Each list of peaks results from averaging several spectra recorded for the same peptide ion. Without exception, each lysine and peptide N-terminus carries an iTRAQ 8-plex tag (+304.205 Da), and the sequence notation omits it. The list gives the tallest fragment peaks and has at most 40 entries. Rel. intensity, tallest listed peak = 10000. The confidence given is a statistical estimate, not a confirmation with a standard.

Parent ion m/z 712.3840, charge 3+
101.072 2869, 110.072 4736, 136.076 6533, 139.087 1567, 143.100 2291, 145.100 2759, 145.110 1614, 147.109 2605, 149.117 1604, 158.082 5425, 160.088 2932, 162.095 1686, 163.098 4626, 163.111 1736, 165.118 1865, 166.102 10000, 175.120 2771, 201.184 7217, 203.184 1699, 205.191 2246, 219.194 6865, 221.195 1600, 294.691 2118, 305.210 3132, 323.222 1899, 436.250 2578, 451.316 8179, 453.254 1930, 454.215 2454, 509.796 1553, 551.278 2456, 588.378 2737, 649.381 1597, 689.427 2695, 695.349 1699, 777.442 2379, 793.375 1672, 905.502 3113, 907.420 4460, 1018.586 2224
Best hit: MDQNNPLSEITHK (prob. 99%)
Mods: only the fixed ones
Share of listed intensity explained: 33%
From protein: DNA-directed RNA polymerase subunit beta (rpoB, P0A8V2)
Residues: 515-527
Organism: Escherichia coli
Fragment assignments:
451.316 y1
588.378 y2
294.691 y2^2
689.427 y3
1018.586 y6
509.796 y6^2
436.250 b1
551.278 b2
793.375 b4
907.420 b5
101.072 imm Q
110.072 imm H
305.210 whole tag

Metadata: Sample origin: Escherichia coli. Dissociation method: HCD.